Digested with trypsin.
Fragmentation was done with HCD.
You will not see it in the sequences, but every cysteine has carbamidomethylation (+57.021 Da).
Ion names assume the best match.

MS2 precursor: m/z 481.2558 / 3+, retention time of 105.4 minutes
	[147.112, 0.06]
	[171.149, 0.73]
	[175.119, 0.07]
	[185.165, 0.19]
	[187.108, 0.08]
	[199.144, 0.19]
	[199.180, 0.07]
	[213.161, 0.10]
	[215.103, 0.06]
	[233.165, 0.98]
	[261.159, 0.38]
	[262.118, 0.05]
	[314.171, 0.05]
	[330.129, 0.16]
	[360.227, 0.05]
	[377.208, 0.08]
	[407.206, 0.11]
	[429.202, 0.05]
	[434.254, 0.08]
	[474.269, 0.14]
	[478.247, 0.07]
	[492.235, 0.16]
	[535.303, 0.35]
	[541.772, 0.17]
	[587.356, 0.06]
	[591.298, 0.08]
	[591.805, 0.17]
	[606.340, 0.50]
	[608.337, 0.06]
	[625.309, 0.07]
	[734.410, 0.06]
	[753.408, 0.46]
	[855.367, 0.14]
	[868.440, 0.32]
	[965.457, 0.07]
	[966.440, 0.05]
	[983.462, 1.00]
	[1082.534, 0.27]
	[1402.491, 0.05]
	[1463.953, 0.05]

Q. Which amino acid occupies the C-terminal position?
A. The residue is lysine (K).

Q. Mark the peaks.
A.
147.11	y1+
171.15	internal VV-CO
185.17	internal LV-CO
187.11	internal VD-CO
199.14	internal VV
213.16	internal LV
215.10	internal VD
233.17	a2+
261.16	b2+
314.17	internal VVD
330.13	internal VDD
360.23	b3+
377.21	y6++
434.25	y3+
492.24	y8++
535.30	y4+
541.77	y9++
591.30	y10++
606.34	y5+
753.41	y6+
868.44	y7+
965.46	y8-H2O+
966.44	y8-NH3+
983.46	y8+
1082.53	y9+

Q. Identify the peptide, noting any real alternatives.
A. FLVVDDFATMRK
Confidence: 0.99

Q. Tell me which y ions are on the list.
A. y1, y3, y4, y5, y6, y7, y8, y9 and y10.

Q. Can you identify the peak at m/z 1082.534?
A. The ion observed at m/z 1082.534 is y9+. It represents the last 9 residues (VDDFATMRK), charge 1+.